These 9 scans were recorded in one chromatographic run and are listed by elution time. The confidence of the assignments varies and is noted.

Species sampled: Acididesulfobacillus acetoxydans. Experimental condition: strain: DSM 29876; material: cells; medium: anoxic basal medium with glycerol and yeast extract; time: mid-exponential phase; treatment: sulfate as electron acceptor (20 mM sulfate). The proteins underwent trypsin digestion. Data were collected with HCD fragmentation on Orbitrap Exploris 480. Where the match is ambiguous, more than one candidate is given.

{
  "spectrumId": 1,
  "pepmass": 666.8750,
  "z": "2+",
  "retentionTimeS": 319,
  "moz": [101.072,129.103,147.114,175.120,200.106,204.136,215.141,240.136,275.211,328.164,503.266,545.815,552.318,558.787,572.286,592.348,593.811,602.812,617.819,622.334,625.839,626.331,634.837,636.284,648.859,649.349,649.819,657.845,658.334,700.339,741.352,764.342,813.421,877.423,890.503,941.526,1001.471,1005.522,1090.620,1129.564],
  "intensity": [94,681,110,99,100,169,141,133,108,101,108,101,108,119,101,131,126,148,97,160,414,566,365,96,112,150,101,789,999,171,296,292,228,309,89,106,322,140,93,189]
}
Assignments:
129.103  y1-H2O
215.141  a2
147.114  y1
275.211  y2
545.815  y9++
1090.620  y9
890.503  y7
Peptide call: EITVEKDKDKK
Posterior probability: 0.90

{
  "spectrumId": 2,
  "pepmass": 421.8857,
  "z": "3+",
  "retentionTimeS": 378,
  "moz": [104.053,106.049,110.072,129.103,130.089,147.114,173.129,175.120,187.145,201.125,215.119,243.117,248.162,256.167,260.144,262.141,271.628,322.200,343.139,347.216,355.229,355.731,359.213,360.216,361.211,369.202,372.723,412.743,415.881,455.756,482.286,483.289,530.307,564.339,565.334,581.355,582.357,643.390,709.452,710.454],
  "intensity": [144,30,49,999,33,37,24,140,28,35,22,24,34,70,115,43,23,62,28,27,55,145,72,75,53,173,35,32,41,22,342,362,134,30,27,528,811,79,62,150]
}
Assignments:
129.103  y1-H2O
110.072  H immonium
415.881  precursor-H2O+++
147.114  y1
248.162  y2
130.089  y1-NH3
343.139  b6-H2O++
455.756  y8++
Peptide call: ESHPHDVTITK
Posterior probability: 0.90
Apparently also in the isolation window: MKVLGHR (2+), giving y1 175.120, b2 260.144, b3 359.213, y3 369.202, y4 482.286, y5 581.355, y6 709.452

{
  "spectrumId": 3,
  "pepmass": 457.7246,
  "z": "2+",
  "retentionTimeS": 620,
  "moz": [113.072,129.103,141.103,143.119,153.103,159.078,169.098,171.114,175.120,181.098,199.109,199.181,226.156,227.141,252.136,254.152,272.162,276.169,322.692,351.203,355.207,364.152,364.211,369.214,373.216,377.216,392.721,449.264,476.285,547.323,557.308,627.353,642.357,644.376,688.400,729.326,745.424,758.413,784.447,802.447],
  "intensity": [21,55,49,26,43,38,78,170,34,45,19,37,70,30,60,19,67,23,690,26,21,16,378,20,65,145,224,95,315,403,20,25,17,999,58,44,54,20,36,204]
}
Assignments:
169.098  b2-NH3
729.326  y5
175.120  y1
Peptide call: GKYDFER
Posterior probability: 0.90
Apparently also in the isolation window: LGTPAVTTR (2+), giving b2 171.114, b3 272.162, y2 276.169, b4 369.214, y3 377.216, y4 476.285, y5 547.323, y6 644.376, y7 745.424, y8 802.447

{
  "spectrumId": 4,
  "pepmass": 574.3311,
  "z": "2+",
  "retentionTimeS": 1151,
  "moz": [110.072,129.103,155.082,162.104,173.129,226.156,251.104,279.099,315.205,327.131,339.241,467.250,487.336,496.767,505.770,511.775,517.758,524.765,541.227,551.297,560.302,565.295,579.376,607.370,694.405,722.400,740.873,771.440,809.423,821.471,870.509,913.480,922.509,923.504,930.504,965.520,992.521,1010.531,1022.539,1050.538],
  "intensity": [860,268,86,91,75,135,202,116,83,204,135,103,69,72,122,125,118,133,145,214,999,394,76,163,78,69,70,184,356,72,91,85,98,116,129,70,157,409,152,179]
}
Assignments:
809.423  y7
129.103  y1-H2O
339.241  b3
226.156  b2
922.509  y8
Peptide call: PKIPFGPTYK
Posterior probability: 0.90

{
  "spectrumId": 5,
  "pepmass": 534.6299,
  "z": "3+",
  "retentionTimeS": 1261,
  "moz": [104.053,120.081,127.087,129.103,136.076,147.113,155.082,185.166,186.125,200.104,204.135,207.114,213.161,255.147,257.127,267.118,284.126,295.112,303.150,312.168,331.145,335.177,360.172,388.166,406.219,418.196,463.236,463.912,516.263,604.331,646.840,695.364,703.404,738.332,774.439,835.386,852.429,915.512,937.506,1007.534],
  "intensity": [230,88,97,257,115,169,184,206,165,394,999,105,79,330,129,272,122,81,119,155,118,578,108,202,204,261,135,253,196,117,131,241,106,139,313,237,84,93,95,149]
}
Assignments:
129.103  y1-H2O
463.912  y12+++
695.364  y12++
185.166  a2
147.113  y1
1007.534  y8
646.840  y11++
120.081  F immonium
213.161  b2
Peptide call: LVPGEVSENFNIRK
Posterior probability: 0.90
Apparently also in the isolation window: MYAVIETGGK (2+), giving y2 204.135, b2 295.112, y6 604.331, y7 703.404, y8 774.439, y9 937.506

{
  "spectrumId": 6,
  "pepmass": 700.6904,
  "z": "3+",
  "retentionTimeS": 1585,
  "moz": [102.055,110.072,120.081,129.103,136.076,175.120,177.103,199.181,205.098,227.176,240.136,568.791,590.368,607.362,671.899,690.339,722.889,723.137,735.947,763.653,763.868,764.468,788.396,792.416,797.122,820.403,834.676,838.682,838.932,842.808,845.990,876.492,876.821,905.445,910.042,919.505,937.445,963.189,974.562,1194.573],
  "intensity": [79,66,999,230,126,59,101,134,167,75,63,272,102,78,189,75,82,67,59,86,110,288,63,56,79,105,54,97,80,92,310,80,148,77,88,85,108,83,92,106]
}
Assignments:
568.791  y9++
199.181  a2
136.076  Y immonium
937.445  y16++
820.403  y14++
102.055  E immonium
905.445  y16-CH4SO++
227.176  b2
690.339  y12++
788.396  y14-CH4SO++
175.120  y1
Peptide call: LIAYLM(ox)AGDPDYETSLRR
Posterior probability: 0.90

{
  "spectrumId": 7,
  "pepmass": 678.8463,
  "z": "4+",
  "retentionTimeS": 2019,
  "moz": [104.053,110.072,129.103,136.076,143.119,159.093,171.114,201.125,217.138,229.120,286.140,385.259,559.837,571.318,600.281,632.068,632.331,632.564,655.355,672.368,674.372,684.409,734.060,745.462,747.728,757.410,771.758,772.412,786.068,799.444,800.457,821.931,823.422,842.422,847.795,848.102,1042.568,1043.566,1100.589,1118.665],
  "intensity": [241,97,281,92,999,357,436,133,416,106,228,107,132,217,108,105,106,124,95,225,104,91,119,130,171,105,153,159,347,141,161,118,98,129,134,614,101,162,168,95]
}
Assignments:
143.119  a2
848.102  y23+++
171.114  b2
159.093  W immonium
786.068  y22+++
129.103  y1-H2O
104.053  M immonium
672.368  y7
571.318  y6
747.728  y21+++
800.457  y8
772.412  y15++
201.125  y2-NH3
229.120  y5-NH3++
1042.568  y10
Peptide call: AVWDAMRPELEAVMANQKTPGQAAK
Posterior probability: 0.90

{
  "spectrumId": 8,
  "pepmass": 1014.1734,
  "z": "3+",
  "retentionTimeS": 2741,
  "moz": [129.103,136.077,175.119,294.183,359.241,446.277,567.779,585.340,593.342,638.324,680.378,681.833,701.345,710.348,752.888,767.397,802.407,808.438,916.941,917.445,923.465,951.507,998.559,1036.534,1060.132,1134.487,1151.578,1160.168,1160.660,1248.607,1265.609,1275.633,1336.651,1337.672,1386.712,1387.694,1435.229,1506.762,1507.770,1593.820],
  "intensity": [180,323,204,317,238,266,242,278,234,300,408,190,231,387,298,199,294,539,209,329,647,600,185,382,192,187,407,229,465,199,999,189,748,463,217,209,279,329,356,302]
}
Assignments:
1265.609  y11
1336.651  y12
923.465  y8
951.507  b9-H2O
808.438  y7
1337.672  y24++
680.378  y6
1151.578  y10
1036.534  y9
1507.770  y14 iso1
1506.762  y14
136.077  Y immonium
294.183  int. PPV
585.340  int. PPVYK
446.277  y4
567.779  y10-NH3++
359.241  y3
593.342  y5
175.119  y1
1248.607  y11-NH3
Peptide call: ATPPVYKPDDSYLSGLANDLDQSFSALR
Posterior probability: 0.90

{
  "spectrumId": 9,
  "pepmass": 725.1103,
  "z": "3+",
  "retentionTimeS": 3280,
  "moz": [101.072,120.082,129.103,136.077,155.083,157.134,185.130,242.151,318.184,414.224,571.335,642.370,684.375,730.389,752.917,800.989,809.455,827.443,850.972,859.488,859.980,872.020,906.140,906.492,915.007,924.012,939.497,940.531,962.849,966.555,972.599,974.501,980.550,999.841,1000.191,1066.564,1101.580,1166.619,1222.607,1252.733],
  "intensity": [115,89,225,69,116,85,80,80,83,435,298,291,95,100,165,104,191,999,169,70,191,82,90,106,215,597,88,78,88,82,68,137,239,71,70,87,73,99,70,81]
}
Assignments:
129.103  y1-H2O
800.989  y15++
120.082  F immonium
318.184  b3
872.020  y17++
136.077  Y immonium
972.599  y9
Peptide call: GFLLAAPLAYALGLGFVPVRK
Posterior probability: 0.60